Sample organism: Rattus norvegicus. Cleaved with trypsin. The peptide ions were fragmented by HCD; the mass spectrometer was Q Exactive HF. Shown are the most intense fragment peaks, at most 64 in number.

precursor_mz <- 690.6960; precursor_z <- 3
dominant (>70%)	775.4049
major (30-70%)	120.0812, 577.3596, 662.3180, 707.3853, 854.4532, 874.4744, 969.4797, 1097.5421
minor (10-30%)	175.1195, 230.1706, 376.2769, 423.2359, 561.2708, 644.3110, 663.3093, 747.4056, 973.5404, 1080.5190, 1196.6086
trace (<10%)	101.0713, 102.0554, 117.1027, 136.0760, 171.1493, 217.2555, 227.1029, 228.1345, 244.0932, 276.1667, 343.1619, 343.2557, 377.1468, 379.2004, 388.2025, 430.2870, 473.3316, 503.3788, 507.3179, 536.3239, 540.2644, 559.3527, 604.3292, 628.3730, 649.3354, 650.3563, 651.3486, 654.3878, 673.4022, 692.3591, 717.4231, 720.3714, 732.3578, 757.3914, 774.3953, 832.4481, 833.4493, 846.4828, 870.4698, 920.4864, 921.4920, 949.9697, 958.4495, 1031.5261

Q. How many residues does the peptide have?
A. Number of residues: 16.

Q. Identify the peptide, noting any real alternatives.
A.
- (+229.16)-SEDTLVVQDFGNIFTR (prob. 0.99)

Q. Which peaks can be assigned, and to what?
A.
ion	m/z
imm(Q)	101.0713
imm(E)	102.0554
imm(F)	120.0812
y1	175.1195
VQ internal	228.1345
tag ion	230.1706
QD internal	244.0932
y2	276.1667
VQD internal	343.1619
y3	423.2359
y4	536.3239
y9-H2O++	540.2644
b3	561.2708
b4-H2O	644.3110
b4	662.3180
y6	707.3853
a5	747.4056
b5-H2O	757.3914
b5	775.4049
a6	846.4828
y7	854.4532
b6	874.4744
y8	969.4797
b7	973.5404
y9-NH3	1080.5190
y9	1097.5421
y10	1196.6086
Likely interfering peptide: (+229.16)-LC(+57.02)TLDESVSLATMIER/3 at m/z 689.69, with b3 604.3292, y5 649.3354, b4 717.4231, y6 720.3714, b5 832.4481, y8 920.4864